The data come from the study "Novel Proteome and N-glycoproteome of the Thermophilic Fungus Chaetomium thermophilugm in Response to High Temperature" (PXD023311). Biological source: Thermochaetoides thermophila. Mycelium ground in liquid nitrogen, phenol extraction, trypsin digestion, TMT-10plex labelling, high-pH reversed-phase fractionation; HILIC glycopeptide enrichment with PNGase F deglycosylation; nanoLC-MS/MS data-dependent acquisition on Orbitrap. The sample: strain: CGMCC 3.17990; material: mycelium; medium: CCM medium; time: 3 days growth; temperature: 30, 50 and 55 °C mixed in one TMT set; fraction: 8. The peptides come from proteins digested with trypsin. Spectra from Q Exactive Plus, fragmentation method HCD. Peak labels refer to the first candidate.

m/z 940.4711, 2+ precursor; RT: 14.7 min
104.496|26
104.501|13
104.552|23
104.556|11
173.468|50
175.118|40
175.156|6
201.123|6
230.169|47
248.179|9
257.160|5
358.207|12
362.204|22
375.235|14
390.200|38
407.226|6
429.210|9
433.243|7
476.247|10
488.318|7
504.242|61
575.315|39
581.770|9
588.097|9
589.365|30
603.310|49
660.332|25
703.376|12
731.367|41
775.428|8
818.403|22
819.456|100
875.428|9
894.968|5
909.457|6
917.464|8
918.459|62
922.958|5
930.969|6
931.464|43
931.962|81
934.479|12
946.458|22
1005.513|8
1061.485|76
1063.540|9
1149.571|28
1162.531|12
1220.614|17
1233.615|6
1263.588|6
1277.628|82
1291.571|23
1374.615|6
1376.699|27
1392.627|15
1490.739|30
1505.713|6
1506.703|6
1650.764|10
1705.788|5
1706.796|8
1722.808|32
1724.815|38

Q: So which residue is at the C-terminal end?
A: R, arginine.

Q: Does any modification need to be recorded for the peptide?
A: Yes, namely a TMT 6/10/11-plex tag on the N-terminus and carbamidomethylation on C1.

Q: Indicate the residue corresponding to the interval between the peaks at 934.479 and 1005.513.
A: The interval measures 71.034 and matches alanine (A), residue mass 71.037.

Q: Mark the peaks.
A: y1 +R 175.118, y3 +TV 375.235, y4 +I 488.318, y5 +T 589.365, y7 +TE 819.456, y8 +D 934.479, y9 +A 1005.513, y11 +SG 1149.571, y12 +A 1220.614, y13 +G 1277.628, y14 +V 1376.699, y15 +N 1490.739, b1 +[TMT6plex]-C[Carbamidomethyl] 390.200, b2 +N 504.242, b3 +V 603.310, b4 +G 660.332, b5 +A 731.367, b6 +S 818.403, b7 +G 875.428, b8 +A 946.458, b9 +D 1061.485, b10 +T 1162.531, b11 +E 1291.571, b12 +T 1392.627, b13 +I 1505.713, y2-NH3 257.160, y3-NH3 358.207, y8-NH3 917.464, b12-H2O 1374.615, a1 362.204, a2 476.247, a3 575.315, a5 703.376, a8 918.459, a11 1263.588, parent-H2O++ 931.464, parent-NH3++ 931.962, int. TV 201.123, intact tag 230.169

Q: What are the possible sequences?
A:
1. [TMT6plex]-C[Carbamidomethyl]NVGASGADTETITVR (confident, 99%)

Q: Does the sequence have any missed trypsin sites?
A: No missed cleavages.